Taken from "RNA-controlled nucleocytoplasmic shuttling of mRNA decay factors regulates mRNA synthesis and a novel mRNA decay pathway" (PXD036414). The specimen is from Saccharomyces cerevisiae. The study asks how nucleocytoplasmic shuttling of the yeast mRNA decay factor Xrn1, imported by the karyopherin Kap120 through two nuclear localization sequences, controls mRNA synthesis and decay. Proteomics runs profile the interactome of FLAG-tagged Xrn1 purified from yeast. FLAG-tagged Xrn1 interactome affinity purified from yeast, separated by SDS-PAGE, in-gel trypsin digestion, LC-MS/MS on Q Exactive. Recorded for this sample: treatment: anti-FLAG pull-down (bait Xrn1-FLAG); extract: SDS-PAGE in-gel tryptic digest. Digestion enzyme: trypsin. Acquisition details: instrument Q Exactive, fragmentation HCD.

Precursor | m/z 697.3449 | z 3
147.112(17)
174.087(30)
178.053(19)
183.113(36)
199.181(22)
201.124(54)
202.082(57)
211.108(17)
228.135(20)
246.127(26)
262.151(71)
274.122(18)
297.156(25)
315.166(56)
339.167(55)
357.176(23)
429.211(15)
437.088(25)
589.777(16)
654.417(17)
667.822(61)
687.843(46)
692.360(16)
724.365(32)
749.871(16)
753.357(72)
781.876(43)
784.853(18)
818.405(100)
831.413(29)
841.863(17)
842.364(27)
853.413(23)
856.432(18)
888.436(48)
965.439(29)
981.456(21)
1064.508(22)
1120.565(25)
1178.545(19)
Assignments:
262.151: y2
818.405: y7
965.439: y8
1064.508: y9
1178.545: y10
589.777: y10++
667.822: y12++
724.365: y13++
781.876: y14++
831.413: y15++
888.436: y16++
202.082: b2
315.166: b3
429.211: b4
856.432: y16-CH4SO++
297.156: b3-H2O
174.087: a2
183.113: int SL-H2O
201.124: int SL
228.135: int LN
Putative peptide: NSLNVDIGVNVM[+15.9949]PSEKDSR [99%]
Mods: oxidation on M12; Chemical formula: C85H144N26O33S; Monoisotopic mass: 2089.0110 Da; Share of listed intensity explained: 60%; Bond coverage: 11 of 18; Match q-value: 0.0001; Precursor neutral mass: 2089.013 Da